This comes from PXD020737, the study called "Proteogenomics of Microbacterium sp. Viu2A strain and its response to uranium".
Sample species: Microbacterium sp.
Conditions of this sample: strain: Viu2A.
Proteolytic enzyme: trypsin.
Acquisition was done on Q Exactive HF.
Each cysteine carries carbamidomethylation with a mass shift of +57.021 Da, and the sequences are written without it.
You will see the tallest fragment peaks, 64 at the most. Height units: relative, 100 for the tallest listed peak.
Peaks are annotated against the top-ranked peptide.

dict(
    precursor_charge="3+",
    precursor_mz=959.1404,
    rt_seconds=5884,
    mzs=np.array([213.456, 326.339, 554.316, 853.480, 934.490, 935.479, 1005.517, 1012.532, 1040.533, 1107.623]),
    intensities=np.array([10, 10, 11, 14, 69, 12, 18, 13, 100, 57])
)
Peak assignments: [(934.490, "y10"), (1005.517, "y11"), (1040.533, "b9")]
Top hit: DTQTREPLVPFNASGADAAPMGAFAAAAK
Confidence: tentative, 60%
Measured neutral mass: 2874.399 Da